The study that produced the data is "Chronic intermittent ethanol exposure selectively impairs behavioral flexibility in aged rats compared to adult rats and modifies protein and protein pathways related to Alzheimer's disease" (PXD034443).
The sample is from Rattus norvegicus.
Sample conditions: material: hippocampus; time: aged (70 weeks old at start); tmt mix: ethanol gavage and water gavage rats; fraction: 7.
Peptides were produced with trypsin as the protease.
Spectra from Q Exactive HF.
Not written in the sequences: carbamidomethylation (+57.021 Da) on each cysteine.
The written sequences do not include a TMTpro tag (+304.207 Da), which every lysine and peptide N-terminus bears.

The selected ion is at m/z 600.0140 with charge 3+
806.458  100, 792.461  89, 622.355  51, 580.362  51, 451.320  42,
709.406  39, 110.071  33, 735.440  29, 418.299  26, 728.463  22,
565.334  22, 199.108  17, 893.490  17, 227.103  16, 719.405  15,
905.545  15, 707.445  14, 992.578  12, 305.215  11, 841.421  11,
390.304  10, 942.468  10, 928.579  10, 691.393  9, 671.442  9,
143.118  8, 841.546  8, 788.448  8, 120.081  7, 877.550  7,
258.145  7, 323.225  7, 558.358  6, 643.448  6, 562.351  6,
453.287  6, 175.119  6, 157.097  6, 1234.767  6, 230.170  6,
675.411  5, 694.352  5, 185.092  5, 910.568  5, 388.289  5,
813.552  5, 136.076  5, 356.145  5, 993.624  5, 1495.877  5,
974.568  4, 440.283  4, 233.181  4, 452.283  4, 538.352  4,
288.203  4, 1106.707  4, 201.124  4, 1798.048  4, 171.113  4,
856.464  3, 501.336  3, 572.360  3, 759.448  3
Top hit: IM[+15.9949]GLGLSPEEK
Est. probability: 99%
Chemical formula: C67[13C]14H138N14[15N]4O24S; Theoretical neutral mass: 1797.0203 Da; Intensity explained: 78%; Taxon: Rattus norvegicus; Observed mass: 1797.020 Da; Residues whose order the peaks leave open: none
Ion assignments:
int GL-CO 143.118
int SP-CO 157.097
int GL 171.113
int SP 185.092
int PE-CO 199.108
int LS 201.124
int PE 227.103
int GLS 258.145
cleaved tag 305.215
int PEE 356.145
a1 390.304
b1 418.299
y1 451.320
b2-CH4SO 501.336
b3-CH4SO 558.358
y2-H2O 562.351
b2 565.334
y2 580.362
b3 622.355
b4-CH4SO 671.442
y3-H2O 691.393
a4 707.445
y3 709.406
b5-CH4SO 728.463
b4 735.440
y4-H2O 788.448
b5 792.461
y4 806.458
b6-CH4SO 841.546
a6 877.550
y5 893.490
b6 905.545
b7-CH4SO 928.579
b7-H2O 974.568
b7 992.578